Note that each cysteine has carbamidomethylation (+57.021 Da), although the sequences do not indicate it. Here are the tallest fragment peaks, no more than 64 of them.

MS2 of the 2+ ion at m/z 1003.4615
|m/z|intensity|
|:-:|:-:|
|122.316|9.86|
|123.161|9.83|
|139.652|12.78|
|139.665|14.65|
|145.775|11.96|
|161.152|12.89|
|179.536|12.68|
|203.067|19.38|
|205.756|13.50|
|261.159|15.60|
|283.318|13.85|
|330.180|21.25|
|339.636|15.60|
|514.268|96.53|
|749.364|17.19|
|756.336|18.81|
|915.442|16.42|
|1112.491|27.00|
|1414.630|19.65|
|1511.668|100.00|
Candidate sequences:
* IFSFPSSQSSSGDVEEFR (0.60)
Precursor neutral mass: 2004.908 Da
Peak labels:
1112.49  y10
1414.63  y13
1511.67  y14
756.34  y14(2+)
261.16  b2
330.18  b3-18

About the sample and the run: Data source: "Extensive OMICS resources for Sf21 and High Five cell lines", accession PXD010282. Species in the dataset: Spodoptera frugiperda and Trichoplusia ni. For digestion, trypsin was used. Charge deconvolution was applied to those fragments whose charge was readable.